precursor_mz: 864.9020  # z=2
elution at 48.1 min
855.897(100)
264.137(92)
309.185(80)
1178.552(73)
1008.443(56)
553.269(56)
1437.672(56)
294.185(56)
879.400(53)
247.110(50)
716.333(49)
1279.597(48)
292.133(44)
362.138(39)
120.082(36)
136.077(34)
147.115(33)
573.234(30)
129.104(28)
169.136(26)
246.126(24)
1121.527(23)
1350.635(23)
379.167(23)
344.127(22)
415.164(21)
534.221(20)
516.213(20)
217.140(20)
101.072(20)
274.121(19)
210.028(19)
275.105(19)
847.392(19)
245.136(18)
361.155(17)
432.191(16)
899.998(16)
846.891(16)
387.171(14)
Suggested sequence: QYSATGLEYYGSDFK (prob. 99%)
Calculated monoisotopic mass: 1727.7679 Da | Cleavages seen: 11 of 14 | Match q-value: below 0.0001 | Observed mass: 1727.789 Da
Peak annotations: 855.897 [p-H2O++], 264.137 [a2+], 1178.552 [y10+], 1008.443 [y8+], 553.269 [y5+], 1437.672 [y13+], 294.185 [y2+], 879.400 [y7+], 716.333 [y6+], 1279.597 [y11+], 292.133 [b2+], 362.138 [b3-NH3+], 120.082 [imm(F)], 136.077 [imm(Y)], 147.115 [y1+], 129.104 [y1-H2O+], 1121.527 [y9+], 1350.635 [y12+], 379.167 [b3+], 534.221 [b5-NH3+], 101.072 [a1+], 274.121 [b2-H2O+], 275.105 [b2-NH3+], 361.155 [b3-H2O+], 432.191 [b4-H2O+]

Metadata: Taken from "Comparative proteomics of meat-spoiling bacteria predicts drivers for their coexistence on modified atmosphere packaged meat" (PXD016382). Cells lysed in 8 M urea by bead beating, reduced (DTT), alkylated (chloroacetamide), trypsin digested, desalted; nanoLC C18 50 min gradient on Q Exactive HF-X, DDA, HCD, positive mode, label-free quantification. Sample conditions: material: bacterial cells; medium: meat simulation medium; time: exponential growth phase. Cleaved with trypsin. The spectra come from Q Exactive HF-X, and fragmentation was by HCD.